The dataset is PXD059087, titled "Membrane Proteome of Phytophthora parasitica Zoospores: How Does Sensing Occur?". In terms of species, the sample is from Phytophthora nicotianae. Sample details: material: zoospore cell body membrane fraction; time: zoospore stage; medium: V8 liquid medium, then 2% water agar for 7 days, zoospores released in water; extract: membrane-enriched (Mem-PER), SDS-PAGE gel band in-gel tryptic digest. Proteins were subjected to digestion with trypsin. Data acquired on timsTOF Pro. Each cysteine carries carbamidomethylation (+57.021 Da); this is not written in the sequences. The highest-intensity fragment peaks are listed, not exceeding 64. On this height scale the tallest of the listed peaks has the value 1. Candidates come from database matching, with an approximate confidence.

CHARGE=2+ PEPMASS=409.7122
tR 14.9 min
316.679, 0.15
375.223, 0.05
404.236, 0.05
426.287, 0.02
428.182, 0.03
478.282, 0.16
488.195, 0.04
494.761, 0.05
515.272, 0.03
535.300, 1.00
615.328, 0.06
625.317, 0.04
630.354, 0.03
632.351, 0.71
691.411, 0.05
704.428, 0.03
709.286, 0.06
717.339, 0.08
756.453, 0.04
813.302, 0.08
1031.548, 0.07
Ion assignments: 316.679 y(6)++, 404.236 y(3)-NH3, 478.282 y(4), 535.300 y(5), 615.328 y(6)-NH3, 632.351 y(6)
Top hit: DAPGGVFR [90%]
Monoisotopic mass: 817.4083 Da
Error: +1.9 ppm
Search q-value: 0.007
Neutral mass: 817.410 Da
Order not shown by the fragments: D1-A2, G5-R8